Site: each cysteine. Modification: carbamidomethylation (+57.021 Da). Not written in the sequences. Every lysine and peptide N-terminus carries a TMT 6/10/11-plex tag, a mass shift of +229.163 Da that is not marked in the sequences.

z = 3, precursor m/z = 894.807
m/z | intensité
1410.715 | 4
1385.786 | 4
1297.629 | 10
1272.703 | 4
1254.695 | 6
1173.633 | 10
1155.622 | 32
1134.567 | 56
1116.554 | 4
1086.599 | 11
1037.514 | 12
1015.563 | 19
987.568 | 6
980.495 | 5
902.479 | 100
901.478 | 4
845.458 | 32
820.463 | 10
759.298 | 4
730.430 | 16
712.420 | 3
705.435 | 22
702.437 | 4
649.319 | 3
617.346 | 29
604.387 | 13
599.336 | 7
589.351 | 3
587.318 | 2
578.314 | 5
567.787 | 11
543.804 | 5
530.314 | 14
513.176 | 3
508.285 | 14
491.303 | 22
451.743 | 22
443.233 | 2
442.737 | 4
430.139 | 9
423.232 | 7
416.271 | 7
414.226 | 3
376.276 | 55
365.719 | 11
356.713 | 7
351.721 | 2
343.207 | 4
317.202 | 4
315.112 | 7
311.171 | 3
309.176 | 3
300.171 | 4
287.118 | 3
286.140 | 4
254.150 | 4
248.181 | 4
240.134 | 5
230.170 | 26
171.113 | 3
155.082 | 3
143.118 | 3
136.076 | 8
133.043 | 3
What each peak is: 376.276 y1, 491.303 y2, 604.387 y3, 705.435 y4, 820.463 y5, 980.495 y6, 1037.514 y7, 1134.567 y8, 567.787 y8(2+), 1297.629 y9, 649.319 y9(2+), 1410.715 y10, 317.202 b1, 416.271 b2, 530.314 b3, 617.346 b4, 730.430 b5, 845.458 b6, 902.479 b7, 1015.563 b8, 1086.599 b9, 1173.633 b10, 1272.703 b11, 1385.786 b12, 1116.554 y8-H2O, 599.336 b4-H2O, 712.420 b5-H2O, 1155.622 b10-H2O, 1254.695 b11-H2O, 589.351 a4, 702.437 a5, 987.568 a8, 143.118 int GL-CO, 155.082 int PG, 171.113 int GL, 286.140 int LDG, 315.112 int PGC, 430.139 int PGCD, 133.043 imm. C(cam), 136.076 imm. Y, 230.170 whole tag
Likeliest peptide: SVNSLDGLASVLYPGCDTLDK (confidence 0.99)
Formula: C111[13C]8H194N26[15N]2O39S
Backbone bonds with an ion: 20 of 20
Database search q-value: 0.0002
Precursor neutral mass: 2681.399 Da
Residues the ladder does not order: none

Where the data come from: Derived from Homo sapiens. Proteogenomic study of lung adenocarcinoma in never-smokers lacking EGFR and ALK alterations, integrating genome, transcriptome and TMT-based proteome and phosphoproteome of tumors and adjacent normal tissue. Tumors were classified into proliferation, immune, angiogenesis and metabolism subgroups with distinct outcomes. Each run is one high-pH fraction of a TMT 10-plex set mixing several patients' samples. Protease: trypsin. Data were collected with HCD fragmentation on Q Exactive.